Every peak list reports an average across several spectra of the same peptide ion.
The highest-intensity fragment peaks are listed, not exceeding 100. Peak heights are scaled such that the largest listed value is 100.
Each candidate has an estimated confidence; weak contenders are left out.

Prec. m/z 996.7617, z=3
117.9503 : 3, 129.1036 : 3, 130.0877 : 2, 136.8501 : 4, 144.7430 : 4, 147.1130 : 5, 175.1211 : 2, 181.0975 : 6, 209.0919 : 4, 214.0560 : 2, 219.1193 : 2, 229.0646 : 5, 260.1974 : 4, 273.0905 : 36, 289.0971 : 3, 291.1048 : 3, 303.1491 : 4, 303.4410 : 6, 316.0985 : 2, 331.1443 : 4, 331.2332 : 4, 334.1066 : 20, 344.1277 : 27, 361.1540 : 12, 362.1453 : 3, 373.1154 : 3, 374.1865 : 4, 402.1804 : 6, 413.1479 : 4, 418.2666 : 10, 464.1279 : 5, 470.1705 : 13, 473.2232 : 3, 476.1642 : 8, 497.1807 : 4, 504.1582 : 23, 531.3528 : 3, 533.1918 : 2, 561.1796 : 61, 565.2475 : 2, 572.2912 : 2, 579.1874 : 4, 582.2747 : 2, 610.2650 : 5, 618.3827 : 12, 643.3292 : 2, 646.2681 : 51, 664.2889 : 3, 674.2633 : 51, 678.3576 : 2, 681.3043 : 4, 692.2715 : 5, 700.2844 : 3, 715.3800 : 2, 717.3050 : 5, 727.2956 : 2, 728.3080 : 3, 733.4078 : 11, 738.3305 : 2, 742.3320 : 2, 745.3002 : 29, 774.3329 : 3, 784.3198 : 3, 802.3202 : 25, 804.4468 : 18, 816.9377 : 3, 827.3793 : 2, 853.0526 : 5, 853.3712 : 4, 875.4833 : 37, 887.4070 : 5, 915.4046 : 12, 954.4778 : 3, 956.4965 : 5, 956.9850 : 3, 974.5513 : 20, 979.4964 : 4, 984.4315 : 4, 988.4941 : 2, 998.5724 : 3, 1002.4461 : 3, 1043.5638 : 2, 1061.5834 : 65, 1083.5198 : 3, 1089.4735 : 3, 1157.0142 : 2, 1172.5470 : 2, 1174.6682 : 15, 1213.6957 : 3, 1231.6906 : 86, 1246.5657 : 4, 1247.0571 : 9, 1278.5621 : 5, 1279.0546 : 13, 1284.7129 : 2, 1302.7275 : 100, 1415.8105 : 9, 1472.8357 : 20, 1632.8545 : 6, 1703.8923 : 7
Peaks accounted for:
y1+ +R 175.1211
y4+ +TEC(cam) 565.2475
y5+ +Y 728.3080
y6+ +V 827.3793
y8+ +FD 1089.4735
y21++ 1278.5621
b3+ +DAM(ox) 334.1066
y9-NH3++ 610.2650
y21-CH4SO++ 1246.5657
b3-H2O+ 316.0985
b7-H2O+ 700.2844
y21-CH4SO++ isotope 1247.0571
y21++ isotope 1279.0546
Suggested sequence: DAM(ox)VPMGGLLC(cam)M(ox)KDNSFFDVYTEC(cam)R
Confidence: favoured, 65%
Close rivals: DAM(ox)VPM(ox)GGLLC(cam)MKDNSFFDVYTEC(cam)R (outside chance, 20%)
The site of the modification is ambiguous.

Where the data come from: Material from Escherichia coli was analysed. Fragmentation was done with HCD.